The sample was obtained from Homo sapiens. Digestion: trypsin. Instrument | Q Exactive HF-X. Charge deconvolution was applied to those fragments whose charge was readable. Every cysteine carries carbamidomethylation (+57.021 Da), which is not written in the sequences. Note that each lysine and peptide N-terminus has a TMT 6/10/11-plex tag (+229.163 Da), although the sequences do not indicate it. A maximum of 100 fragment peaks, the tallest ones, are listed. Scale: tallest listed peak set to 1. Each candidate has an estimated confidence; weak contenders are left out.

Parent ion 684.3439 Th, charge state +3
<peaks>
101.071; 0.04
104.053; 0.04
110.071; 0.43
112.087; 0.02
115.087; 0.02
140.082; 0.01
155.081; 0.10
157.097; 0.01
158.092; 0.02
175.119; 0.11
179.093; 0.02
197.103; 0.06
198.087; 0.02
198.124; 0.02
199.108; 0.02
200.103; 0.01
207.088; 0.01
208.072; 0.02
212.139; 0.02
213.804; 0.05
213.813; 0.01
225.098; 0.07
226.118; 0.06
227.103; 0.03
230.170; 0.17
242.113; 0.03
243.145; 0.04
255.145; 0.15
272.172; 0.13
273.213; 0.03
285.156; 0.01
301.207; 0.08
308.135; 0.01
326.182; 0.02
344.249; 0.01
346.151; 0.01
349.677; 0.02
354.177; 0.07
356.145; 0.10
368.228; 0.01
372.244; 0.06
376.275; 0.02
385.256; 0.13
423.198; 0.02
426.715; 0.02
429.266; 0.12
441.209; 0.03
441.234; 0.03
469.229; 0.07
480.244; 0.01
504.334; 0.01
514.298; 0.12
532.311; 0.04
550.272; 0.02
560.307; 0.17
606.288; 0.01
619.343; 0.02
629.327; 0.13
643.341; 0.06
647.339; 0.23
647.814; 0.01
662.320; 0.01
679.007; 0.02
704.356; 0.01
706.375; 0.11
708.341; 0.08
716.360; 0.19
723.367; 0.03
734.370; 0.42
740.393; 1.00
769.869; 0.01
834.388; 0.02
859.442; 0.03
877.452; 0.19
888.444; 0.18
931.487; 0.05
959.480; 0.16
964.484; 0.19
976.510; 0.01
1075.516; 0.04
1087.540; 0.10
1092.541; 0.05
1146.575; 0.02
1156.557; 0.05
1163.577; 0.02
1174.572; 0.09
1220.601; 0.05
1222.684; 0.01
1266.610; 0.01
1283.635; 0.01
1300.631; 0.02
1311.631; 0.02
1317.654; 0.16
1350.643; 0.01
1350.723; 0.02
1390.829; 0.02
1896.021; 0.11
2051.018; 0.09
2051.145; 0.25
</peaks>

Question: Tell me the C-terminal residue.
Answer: Arginine, R.

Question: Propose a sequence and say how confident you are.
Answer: AAGMSSPGAQSHPEELPR (0.99)

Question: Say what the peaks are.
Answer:
* 101.071 = immonium Q
* 104.053 = immonium M
* 110.071 = immonium H
* 112.087 = immonium R-NH3
* 155.081 = int(PG)
* 158.092 = y1-NH3
* 175.119 = y1
* 197.103 = int(SH-CO)
* 199.108 = int(PE-CO)
* 200.103 = int(AQ)
* 207.088 = int(SH-H2O)
* 225.098 = int(SH)
* 226.118 = int(PGA)
* 227.103 = int(PE)
* 230.170 = intact tag
* 242.113 = int(SPG)
* 255.145 = y2-NH3
* 272.172 = y2
* 273.213 = a1
* 301.207 = b1
* 344.249 = a2
* 354.177 = int(PGAQ)
* 356.145 = int(PEE)
* 368.228 = y3-NH3
* 372.244 = b2
* 385.256 = y3
* 429.266 = b3
* 441.209 = int(PGAQS)
* 469.229 = int(PEEL)
* 514.298 = y4
* 532.311 = a4
* 560.307 = b4
* 619.343 = a5
* 629.327 = b5-H2O
* 643.341 = y5
* 647.339 = b5
* 706.375 = a6
* 716.360 = b6-H2O
* 723.367 = y6-NH3
* 734.370 = b6
* 740.393 = y6
* 859.442 = y7-H2O
* 877.452 = y7
* 888.444 = b8
* 931.487 = a9
* 959.480 = b9
* 964.484 = y8
* 1075.516 = y9-NH3
* 1087.540 = b10
* 1092.541 = y9
* 1146.575 = a11
* 1156.557 = b11-H2O
* 1163.577 = y10
* 1174.572 = b11
* 1220.601 = y11
* 1283.635 = a12
* 1300.631 = y12-NH3
* 1311.631 = b12
* 1317.654 = y12
* 2051.018 = p

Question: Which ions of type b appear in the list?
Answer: b1, b2, b3, b4, b5, b6, b8, b9, b10, b11 and b12.